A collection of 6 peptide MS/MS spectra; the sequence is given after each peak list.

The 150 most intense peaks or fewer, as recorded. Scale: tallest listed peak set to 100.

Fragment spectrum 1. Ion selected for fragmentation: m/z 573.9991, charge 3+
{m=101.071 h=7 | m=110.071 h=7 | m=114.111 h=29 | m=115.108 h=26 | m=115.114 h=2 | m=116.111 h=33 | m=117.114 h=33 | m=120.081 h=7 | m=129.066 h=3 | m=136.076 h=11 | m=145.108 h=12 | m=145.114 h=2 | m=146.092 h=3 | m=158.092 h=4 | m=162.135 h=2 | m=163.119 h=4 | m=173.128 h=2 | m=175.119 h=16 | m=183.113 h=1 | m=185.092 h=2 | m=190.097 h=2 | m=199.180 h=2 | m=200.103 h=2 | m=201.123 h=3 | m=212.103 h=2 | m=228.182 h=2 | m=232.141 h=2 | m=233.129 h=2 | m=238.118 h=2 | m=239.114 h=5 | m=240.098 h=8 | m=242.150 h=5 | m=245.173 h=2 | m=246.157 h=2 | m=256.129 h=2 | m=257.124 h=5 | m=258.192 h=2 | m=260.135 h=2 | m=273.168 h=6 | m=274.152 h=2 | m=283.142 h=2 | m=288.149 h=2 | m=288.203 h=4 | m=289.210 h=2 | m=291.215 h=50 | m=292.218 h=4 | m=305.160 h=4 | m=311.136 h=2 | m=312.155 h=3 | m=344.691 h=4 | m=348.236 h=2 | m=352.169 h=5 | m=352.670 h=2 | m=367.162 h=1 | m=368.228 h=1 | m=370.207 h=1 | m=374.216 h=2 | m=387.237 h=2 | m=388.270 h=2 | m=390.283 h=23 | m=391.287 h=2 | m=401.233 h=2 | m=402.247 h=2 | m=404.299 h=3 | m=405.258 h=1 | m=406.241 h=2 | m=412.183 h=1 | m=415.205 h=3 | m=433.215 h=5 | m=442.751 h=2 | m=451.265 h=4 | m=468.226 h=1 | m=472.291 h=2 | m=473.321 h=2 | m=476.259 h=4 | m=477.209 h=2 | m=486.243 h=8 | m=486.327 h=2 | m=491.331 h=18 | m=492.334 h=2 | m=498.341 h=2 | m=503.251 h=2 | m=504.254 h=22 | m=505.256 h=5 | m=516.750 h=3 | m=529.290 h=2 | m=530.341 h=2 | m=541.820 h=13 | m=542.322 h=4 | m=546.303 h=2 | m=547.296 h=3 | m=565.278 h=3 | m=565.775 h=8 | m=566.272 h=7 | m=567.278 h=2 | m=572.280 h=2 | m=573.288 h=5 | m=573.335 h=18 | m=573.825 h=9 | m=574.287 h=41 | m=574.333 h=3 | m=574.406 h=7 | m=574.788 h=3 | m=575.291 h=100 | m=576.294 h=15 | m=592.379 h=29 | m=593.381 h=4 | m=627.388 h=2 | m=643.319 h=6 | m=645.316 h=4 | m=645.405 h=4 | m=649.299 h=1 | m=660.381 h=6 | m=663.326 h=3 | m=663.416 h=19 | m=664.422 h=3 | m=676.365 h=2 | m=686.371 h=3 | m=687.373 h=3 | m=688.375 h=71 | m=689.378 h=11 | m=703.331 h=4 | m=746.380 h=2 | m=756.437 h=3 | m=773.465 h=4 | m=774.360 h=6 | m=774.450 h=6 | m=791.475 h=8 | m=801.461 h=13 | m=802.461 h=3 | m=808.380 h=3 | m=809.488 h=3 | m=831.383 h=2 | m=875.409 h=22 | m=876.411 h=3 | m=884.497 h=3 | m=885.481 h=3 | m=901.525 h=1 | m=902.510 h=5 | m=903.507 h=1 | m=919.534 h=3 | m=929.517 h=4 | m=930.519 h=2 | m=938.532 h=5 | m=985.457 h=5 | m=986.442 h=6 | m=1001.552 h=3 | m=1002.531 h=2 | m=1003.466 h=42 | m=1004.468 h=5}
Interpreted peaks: y1 (291.22); y2 (390.28); y3 (491.33); y4 (592.38); y5 (663.42); y6 (791.48); y7 (919.53); b1 (232.14); b3 (433.22); b4 (504.25); b6 (688.38); b7 (801.46); b8 (929.52); y3-H2O (473.32); y5-H2O (645.41); y6-H2O (773.47); y6-NH3 (774.45); y6-H2O++ (387.24); y7-H2O (901.53); y7-NH3 (902.51); y7-H2O++ (451.27); b3-H2O (415.21); b4-H2O (486.24); a4 (476.26); a6 (660.38); int(TV-CO) (173.13); int(TV-H2O) (183.11); int(QA) (200.10); int(TV) (201.12); int(IQ) (242.15); int(QQ) (257.12); int(IQQ) (370.21); Imm-Q (101.07); whole tag (145.11); reporter (114.11); reporter (115.11); reporter (115.11); reporter (116.11); reporter (117.11); y1 iso1 (292.22); y2 iso1 (391.29); y3 iso1 (492.33); b4 iso1 (505.26); y4 iso1 (593.38); y5 iso1 (664.42); b6 iso1 (689.38); b7 iso1 (802.46); y7-NH3 iso1 (903.51); b8 iso1 (930.52)
Putative IDs: {"[iTRAQ4plex]-SNSAALIQQATTVK[iTRAQ4plex]": "99%"}
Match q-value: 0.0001

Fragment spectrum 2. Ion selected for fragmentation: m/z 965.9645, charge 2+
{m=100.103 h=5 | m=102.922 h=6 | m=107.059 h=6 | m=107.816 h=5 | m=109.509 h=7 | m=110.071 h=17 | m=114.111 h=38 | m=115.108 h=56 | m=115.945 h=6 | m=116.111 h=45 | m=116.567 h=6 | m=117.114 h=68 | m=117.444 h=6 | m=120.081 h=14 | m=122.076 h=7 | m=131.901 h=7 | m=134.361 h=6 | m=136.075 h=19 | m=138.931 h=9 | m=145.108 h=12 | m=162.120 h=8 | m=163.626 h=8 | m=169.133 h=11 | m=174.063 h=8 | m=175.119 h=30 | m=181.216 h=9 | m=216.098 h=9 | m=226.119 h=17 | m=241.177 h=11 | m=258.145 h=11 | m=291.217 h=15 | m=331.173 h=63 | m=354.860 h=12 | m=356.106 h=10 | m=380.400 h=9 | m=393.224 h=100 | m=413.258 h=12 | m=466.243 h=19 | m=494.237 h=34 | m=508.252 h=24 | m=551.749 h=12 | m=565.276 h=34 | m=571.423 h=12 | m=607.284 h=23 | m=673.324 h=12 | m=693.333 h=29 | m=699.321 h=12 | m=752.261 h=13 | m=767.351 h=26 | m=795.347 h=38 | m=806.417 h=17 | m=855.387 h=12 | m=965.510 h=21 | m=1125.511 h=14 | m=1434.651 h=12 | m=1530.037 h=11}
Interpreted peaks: y1 (175.12); y3 (393.22); y4 (508.25); y6 (767.35); b2 (331.17); b3 (494.24); b4 (565.28); b5 (693.33); b6 (806.42); a3 (466.24); Imm-F (120.08); Imm-Y (136.08); whole tag (145.11); reporter (114.11); reporter (115.11); reporter (116.11); reporter (117.11)
Putative IDs: {"[iTRAQ4plex]-ADYAQLLEDMQN[Deamidated]AFR picked at isotope +1": "90%"}
From protein: V-type proton ATPase catalytic subunit A (Atp6v1a, P50516)

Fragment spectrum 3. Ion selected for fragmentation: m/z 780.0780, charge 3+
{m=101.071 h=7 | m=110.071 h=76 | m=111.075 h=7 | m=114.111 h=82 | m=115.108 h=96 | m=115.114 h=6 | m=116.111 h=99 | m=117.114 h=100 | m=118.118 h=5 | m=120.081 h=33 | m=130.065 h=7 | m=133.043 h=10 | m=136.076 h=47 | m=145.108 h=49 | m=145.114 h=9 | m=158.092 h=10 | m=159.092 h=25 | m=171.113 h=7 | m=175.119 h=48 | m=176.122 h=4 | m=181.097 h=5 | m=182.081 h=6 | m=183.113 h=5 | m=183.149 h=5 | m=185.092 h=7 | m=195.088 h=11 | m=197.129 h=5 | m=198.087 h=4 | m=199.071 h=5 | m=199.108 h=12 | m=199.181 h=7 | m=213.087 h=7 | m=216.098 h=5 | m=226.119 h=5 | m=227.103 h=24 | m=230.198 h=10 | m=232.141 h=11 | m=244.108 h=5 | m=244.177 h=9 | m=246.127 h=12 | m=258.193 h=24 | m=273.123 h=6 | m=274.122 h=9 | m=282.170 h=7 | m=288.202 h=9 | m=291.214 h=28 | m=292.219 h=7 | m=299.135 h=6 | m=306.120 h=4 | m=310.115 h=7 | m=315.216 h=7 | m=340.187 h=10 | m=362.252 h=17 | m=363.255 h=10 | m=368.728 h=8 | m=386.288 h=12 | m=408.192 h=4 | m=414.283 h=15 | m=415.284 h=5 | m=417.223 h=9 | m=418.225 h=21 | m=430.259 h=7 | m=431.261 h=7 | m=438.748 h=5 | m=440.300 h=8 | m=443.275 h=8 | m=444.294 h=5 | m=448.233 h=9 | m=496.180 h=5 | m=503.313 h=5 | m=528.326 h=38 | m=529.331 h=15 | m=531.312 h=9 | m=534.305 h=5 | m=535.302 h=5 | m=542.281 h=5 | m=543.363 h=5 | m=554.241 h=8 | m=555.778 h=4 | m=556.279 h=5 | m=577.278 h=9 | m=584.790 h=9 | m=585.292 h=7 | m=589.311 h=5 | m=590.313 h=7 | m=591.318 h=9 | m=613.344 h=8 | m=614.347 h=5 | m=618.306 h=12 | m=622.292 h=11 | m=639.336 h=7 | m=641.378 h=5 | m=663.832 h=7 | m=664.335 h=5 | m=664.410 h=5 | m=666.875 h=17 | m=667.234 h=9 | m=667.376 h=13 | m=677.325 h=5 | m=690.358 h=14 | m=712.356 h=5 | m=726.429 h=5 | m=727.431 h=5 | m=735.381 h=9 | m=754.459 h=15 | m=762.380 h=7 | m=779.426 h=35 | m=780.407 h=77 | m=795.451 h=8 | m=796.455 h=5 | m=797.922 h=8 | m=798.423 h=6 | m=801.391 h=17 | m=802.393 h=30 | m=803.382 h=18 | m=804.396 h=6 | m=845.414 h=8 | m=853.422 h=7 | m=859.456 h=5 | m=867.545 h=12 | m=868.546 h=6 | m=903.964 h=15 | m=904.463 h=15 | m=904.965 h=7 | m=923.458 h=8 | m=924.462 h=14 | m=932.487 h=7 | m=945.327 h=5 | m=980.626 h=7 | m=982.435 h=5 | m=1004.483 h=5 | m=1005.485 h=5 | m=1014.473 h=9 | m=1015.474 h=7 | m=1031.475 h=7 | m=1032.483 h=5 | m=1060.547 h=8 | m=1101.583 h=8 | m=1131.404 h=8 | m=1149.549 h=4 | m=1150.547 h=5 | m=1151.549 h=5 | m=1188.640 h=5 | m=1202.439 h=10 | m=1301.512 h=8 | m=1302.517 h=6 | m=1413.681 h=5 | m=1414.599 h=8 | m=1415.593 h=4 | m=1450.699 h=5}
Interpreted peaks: y1 (175.12); y2 (288.20); y3 (448.23); y4 (577.28); y5 (690.36); y7 (932.49); y8 (1060.55); y9++ (666.88); y11++ (797.92); y13++ (903.96); b1 (258.19); b2 (418.23); b3 (531.31); b7 (1005.49); b8++ (639.34); y1-NH3 (158.09); a1 (230.20); a3 (503.31); int(FDK[iTRAQ4plex]) (535.30); Imm-Q (101.07); Imm-F (120.08); Imm-C(cam) (133.04); whole tag (145.11); reporter (114.11); reporter (115.11); reporter (115.11); reporter (116.11); reporter (117.11); reporter iso1 (118.12); y1 iso1 (176.12); y9++ iso1 (667.38); y11++ iso1 (798.42); y13++ iso1 (904.46); y13++ iso2 (904.97)
Putative IDs: {"[iTRAQ4plex]-LC[Carbamidomethyl]LPDFDK[iTRAQ4plex]QELLEC[Carbamidomethyl]IR picked at isotope +1": "99%"}
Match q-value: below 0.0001

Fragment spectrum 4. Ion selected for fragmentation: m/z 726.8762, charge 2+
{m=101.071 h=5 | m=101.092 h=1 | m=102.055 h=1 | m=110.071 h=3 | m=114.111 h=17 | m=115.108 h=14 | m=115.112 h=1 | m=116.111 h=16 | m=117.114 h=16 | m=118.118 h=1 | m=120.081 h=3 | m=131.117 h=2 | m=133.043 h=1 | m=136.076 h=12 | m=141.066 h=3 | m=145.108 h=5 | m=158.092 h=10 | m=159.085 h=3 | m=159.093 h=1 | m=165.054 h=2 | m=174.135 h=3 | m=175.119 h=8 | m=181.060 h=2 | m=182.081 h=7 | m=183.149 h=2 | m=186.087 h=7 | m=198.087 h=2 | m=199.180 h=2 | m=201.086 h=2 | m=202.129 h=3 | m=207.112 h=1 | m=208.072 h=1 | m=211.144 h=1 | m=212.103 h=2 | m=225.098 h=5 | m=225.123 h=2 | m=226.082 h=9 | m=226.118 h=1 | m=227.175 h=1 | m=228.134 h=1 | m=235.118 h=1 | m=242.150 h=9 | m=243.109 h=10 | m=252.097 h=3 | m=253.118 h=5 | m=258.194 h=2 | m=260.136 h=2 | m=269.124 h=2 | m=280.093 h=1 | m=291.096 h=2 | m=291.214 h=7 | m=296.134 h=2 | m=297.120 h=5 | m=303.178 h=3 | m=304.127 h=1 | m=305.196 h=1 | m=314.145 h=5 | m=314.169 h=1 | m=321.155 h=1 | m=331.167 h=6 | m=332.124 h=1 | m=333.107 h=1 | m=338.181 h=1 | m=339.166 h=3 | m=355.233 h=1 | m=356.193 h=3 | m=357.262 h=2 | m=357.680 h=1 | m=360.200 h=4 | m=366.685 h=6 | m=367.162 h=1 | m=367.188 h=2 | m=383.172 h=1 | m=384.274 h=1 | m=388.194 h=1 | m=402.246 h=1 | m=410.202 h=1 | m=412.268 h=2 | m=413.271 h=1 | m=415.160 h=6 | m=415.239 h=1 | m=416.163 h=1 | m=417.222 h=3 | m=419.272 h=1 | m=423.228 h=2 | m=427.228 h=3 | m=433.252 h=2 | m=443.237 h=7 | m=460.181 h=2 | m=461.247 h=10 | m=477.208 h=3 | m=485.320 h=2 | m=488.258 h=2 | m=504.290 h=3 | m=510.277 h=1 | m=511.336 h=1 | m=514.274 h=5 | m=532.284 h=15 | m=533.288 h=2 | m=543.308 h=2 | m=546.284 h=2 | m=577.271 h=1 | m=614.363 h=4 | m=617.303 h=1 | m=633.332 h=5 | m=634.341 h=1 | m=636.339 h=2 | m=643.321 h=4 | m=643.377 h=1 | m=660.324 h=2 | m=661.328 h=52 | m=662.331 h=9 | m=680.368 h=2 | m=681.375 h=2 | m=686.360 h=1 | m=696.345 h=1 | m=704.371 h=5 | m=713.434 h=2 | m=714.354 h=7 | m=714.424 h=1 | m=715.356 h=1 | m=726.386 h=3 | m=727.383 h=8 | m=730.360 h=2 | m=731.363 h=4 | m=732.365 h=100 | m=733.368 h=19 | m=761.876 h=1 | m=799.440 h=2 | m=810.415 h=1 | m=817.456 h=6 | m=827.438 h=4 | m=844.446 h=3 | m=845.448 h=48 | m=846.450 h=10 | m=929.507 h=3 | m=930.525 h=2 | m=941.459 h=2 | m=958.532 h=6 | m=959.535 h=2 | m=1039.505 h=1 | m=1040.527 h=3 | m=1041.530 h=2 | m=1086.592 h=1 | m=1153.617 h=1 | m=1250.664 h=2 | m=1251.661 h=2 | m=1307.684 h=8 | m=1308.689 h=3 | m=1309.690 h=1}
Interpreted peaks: y1 (182.08); y2 (253.12); y3 (367.16); b1 (202.13); b2 (303.18); b3 (360.20); b4 (461.25); b5 (532.28); b6 (661.33); b7 (732.37); b8 (845.45); b9 (958.53); b10 (1086.59); y4-H2O (477.21); b4-H2O (443.24); b5-H2O (514.27); b6-H2O (643.32); b7-H2O (714.35); b8-H2O (827.44); a1 (174.14); a4 (433.25); a5 (504.29); a6 (633.33); a7 (704.37); a8 (817.46); int(NA-CO) (158.09); int(NA) (186.09); int(LL-CO) (199.18); int(AE) (201.09); int(LL) (227.18); int(LQ) (242.15); int(QN) (243.11); int(QNA) (314.15); int(EAL) (314.17); int(LLQ) (355.23); int(LQN) (356.19); int(LQNA) (427.23); Imm-Q (101.07); Imm-E (102.06); Imm-Y (136.08); whole tag (145.11); reporter (114.11); reporter (115.11); reporter (115.11); reporter (116.11); reporter (117.11); reporter iso1 (118.12); b5 iso1 (533.29); a6 iso1 (634.34); b6 iso1 (662.33); b7-H2O iso1 (715.36); b7 iso1 (733.37); b8 iso1 (846.45); b9 iso1 (959.54)
Putative IDs: {"[iTRAQ4plex]-GTGTAEALLQNAY": "99%"}
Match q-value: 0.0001 | From protein: A-kinase anchor protein 3 (Akap3, O88987)

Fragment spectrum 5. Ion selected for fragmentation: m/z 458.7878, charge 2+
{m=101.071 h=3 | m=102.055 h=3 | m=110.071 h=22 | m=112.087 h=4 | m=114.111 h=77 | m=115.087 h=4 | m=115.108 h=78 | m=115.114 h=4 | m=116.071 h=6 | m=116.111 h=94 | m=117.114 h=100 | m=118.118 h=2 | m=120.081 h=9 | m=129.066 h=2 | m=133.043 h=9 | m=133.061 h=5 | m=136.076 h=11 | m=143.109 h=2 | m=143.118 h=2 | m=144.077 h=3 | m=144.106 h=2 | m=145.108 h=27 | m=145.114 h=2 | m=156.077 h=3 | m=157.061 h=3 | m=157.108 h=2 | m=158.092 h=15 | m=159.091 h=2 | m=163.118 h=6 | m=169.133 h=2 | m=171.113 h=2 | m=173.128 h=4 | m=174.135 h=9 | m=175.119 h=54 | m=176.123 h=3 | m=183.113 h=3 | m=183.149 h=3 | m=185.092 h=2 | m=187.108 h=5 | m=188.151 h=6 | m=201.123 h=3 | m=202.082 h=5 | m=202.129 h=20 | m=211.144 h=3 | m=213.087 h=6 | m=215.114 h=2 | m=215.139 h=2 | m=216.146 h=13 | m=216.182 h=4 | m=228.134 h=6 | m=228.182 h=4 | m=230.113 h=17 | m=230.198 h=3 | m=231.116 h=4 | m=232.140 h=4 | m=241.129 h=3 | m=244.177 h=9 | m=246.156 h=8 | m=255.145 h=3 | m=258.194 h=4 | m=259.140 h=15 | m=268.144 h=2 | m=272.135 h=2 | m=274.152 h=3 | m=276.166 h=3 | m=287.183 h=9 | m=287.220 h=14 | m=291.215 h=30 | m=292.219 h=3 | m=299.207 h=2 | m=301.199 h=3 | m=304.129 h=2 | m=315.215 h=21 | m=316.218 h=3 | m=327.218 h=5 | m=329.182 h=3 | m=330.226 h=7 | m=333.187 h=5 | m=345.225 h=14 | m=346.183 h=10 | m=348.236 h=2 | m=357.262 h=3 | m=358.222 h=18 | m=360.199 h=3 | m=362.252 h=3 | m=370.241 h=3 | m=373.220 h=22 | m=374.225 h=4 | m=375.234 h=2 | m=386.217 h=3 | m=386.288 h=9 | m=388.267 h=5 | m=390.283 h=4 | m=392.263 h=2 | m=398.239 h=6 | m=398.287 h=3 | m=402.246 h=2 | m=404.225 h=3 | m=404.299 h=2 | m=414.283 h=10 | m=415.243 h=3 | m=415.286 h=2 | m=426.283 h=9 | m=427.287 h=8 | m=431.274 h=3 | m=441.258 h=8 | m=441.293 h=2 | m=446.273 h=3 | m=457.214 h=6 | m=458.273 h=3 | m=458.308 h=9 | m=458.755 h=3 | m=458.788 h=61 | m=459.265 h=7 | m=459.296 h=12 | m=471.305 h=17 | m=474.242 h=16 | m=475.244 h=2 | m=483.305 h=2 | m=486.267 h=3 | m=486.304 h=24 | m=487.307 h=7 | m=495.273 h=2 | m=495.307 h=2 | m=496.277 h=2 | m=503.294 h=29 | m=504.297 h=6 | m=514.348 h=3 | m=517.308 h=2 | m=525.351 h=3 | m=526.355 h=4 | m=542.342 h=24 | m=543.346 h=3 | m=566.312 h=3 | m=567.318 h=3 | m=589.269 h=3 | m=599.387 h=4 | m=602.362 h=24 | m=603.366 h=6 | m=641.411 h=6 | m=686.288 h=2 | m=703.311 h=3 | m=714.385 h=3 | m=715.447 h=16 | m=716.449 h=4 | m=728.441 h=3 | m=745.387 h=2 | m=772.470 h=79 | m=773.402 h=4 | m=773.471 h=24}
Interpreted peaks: y1 (175.12); y2 (276.17); y3 (375.23); y4 (446.27); y5 (503.29); y6 (602.36); y7 (715.45); b1 (202.13); b2 (315.22); b3 (414.28); b4 (471.31); b5 (542.34); b6 (641.41); y1-H2O (157.11); y1-NH3 (158.09); y2-NH3 (259.14); y5-NH3 (486.27); a1 (174.14); a2 (287.22); a3 (386.29); a5 (514.35); p++ (458.79); int(VGA) (228.13); int(GAVT) (329.18); Imm-R-NH3 (112.09); whole tag (145.11); reporter (114.11); reporter (115.11); reporter (115.11); reporter (116.11); reporter (117.11); reporter iso1 (118.12); y1 iso1 (176.12); b2 iso1 (316.22); b3 iso1 (415.29); y5 iso1 (504.30); b5 iso1 (543.35); y6 iso1 (603.37); y7 iso1 (716.45)
Putative IDs: {"[iTRAQ4plex]-GLVGAVTR": "99%"}
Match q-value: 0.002

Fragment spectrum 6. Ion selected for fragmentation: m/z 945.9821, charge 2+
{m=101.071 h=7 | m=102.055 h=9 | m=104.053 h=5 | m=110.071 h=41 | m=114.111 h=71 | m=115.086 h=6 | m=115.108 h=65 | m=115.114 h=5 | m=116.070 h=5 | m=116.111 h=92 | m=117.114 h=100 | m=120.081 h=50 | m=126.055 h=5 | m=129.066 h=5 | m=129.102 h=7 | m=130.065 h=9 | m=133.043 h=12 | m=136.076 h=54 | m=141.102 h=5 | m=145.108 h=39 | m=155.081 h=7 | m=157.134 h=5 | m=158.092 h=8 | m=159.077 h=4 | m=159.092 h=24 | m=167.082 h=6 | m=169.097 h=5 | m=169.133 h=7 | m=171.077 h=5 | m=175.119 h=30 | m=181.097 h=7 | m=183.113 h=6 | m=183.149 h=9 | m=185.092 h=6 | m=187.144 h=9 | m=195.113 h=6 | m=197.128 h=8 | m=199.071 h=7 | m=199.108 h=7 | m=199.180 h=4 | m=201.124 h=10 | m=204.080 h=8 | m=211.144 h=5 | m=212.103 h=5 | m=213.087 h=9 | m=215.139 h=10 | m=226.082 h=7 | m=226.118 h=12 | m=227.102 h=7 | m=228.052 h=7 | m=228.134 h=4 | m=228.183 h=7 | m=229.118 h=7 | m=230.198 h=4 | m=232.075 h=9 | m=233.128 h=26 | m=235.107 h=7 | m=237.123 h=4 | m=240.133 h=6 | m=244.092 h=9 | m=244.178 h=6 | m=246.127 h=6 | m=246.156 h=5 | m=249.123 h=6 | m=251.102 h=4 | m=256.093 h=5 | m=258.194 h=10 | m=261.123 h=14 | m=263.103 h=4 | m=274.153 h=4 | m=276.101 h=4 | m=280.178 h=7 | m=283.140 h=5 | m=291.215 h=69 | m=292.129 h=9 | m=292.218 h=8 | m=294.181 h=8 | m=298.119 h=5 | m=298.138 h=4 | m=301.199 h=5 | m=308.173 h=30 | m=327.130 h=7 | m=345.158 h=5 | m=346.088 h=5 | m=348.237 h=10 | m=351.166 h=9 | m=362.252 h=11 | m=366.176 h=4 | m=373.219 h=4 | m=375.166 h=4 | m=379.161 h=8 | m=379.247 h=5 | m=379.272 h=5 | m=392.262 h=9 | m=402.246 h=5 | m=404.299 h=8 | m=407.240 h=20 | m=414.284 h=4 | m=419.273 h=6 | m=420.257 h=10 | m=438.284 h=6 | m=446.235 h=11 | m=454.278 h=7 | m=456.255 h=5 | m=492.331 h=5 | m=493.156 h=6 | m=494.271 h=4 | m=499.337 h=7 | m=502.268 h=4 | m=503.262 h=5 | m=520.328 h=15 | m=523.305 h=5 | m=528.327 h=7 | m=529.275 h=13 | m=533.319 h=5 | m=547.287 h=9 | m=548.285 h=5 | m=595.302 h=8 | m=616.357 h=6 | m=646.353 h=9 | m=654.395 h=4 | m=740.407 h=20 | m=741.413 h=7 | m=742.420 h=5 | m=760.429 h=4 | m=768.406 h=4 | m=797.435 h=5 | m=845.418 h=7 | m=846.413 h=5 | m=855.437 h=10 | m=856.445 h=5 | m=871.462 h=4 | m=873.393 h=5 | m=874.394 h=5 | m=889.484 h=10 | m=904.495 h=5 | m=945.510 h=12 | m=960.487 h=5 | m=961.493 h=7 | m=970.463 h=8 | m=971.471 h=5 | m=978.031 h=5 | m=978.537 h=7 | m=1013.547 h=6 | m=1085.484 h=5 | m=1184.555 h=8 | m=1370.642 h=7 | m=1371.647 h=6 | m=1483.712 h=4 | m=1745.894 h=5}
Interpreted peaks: y1 (175.12); y2 (246.16); y4 (494.27); y6 (740.41); y7 (855.44); y8 (970.46); y9 (1085.48); y10 (1184.56); y11 (1370.64); y12 (1483.71); b1 (308.17); b2 (407.24); b3 (520.33); y1-NH3 (158.09); a1 (280.18); a2 (379.25); a3 (492.33); int(DDD) (346.09); int(DDDF) (493.16); Imm-F (120.08); Imm-Y (136.08); Imm-W (159.09); whole tag (145.11); reporter (114.11); reporter (115.11); reporter (115.11); reporter (116.11); reporter (117.11); y6 iso1 (741.41); y6 iso2 (742.42); y7 iso1 (856.45); y8 iso1 (971.47); y11 iso1 (1371.65)
Putative IDs: {"[iTRAQ4plex]-YVLWVDDDFVFTAR picked at isotope +1": "99%"}
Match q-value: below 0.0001 | From protein: Beta-1,4 N-acetylgalactosaminyltransferase 1 (B4galnt1, Q09200)

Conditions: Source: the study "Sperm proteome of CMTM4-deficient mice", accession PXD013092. Source organism: Mus musculus. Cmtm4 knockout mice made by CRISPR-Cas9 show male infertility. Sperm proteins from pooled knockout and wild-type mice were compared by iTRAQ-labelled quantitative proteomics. Conditions of this sample: material: sperm; itraq mix: Cmtm4 knockout and wild type. The peptides come from proteins digested with trypsin. Measured on Q Exactive.